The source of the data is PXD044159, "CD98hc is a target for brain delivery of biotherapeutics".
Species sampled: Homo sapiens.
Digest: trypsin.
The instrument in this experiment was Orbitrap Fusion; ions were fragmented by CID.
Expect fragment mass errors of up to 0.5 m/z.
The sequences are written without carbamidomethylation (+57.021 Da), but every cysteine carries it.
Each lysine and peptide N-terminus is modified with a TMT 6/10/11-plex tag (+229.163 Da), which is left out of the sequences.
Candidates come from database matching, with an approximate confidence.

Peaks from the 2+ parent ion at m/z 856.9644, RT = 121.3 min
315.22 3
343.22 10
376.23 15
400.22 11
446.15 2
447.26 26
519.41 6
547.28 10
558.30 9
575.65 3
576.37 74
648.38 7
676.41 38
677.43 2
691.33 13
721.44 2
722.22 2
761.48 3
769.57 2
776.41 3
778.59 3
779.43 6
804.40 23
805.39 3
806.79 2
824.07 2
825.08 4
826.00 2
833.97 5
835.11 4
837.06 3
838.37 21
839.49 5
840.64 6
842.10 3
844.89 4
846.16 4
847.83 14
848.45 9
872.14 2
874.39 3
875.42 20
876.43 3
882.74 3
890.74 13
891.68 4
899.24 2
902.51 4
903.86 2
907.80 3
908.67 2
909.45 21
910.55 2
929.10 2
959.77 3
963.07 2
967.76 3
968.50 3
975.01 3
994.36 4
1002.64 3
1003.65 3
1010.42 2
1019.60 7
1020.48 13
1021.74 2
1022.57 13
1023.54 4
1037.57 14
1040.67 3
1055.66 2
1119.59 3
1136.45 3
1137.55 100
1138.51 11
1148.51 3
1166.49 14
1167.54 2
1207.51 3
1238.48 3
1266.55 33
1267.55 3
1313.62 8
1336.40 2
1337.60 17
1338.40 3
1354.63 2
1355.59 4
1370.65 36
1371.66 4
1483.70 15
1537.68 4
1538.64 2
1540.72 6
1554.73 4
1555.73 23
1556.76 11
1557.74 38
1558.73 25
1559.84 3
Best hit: LGFEQAFDEAK
Posterior probability: 0.99
Competing matches: nothing close
PTMs: only the fixed ones
Elemental formula: C73[13C]8H123N15[15N]2O23
Calculated monoisotopic mass: 1711.9187 Da
Error: -2.6 ppm
Explained intensity: 67%
Bond coverage: 10 of 10
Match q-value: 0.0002
Organism: Homo sapiens
Measured neutral mass: 1711.914 Da
Order taken from the database: none
Assigned peaks:
315.22  a1
343.22  b1
376.23  y1
400.22  b2
447.26  y2
547.28  b3
558.30  y3-H2O
576.37  y3
648.38  a4
676.41  b4
677.43  b4 M+1
691.33  y4
776.41  a5
804.40  b5
805.39  b5 M+1
838.37  y5
839.49  y5 M+1
847.83  precursor-H2O++
875.42  b6
876.43  b6 M+1
909.45  y6
910.55  y6 M+1
1020.48  y7-NH3
1022.57  b7
1023.54  b7 M+1
1037.57  y7
1119.59  b8-H2O
1137.55  b8
1138.51  b8 M+1
1148.51  y8-H2O
1166.49  y8
1167.54  y8 M+1
1266.55  b9
1267.55  b9 M+1
1313.62  y9
1337.60  b10
1338.40  b10 M+1
1370.65  y10
1371.66  y10 M+1